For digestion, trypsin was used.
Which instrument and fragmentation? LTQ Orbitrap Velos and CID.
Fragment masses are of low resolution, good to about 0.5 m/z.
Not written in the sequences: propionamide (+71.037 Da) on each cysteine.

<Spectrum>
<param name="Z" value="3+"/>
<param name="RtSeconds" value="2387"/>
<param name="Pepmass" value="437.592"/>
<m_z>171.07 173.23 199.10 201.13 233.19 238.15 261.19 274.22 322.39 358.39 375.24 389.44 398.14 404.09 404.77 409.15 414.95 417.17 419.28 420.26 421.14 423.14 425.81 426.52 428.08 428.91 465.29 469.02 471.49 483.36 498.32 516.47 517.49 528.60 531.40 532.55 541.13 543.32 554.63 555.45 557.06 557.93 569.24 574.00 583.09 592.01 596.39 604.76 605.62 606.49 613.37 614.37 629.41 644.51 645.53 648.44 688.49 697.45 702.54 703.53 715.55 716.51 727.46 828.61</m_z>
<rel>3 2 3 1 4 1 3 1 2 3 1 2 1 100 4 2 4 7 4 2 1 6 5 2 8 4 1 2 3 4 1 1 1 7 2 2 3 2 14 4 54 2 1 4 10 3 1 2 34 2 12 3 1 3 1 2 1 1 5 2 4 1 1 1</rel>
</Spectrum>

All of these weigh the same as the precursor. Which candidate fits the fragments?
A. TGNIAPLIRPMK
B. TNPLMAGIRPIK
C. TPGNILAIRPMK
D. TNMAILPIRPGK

TPGNILAIRPMK, choice C.

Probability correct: 0.99
Peak assignments: y4 = 531.40 | y5 = 644.51 | y6 = 715.55 | y6(2+) = 358.39 | y7(2+) = 414.95 | y8(2+) = 471.49 | y9(2+) = 528.60 | y10(2+) = 557.06 | y11(2+) = 605.62 | y11(3+) = 404.09 | b2 = 199.10 | b5 = 483.36 | b9(2+) = 469.02 | b11(2+) = 583.09 | a2 = 171.07 | y5+i = 645.53 | y6+i = 716.51